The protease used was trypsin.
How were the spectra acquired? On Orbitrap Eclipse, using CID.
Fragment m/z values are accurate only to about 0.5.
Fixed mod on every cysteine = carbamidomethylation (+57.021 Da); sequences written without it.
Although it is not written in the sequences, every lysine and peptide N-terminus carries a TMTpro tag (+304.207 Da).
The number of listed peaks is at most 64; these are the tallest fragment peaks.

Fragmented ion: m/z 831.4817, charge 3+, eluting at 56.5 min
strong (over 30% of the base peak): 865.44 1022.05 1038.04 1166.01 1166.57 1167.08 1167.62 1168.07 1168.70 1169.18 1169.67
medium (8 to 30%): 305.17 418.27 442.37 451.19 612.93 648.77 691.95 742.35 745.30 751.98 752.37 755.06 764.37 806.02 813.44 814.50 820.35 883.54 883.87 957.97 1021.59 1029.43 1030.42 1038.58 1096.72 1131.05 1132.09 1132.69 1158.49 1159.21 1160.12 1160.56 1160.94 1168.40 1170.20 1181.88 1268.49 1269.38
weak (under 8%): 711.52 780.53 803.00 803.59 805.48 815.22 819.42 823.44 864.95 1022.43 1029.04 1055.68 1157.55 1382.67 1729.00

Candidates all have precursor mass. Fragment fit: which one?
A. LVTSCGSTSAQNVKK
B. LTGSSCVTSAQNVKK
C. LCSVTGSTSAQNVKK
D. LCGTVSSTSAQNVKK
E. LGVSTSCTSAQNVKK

LCSVTGSTSAQNVKK, listed as C. Totals of matched b and y ions: 15 for A, 13 for B, 19 for C, 14 for D and 13 for E.

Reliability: 99%
Ion assignments: y14^2+ at 1038.04; b14^2+ at 1022.05; b5 at 865.44; y2 at 883.54; b4 at 764.37; y10^2+ at 814.50; y8^2+ at 742.35; b1 at 418.27; y1 at 451.19; y7^2+ at 691.95; b10 at 1268.49; y13^2+ at 957.97; y5^2+ at 612.93; y4 at 1096.72; b10 isotope at 1269.38; y2^2+ at 442.37; y11 at 1729.00; y14-H2O^2+ at 1029.04; y11^2+ at 864.95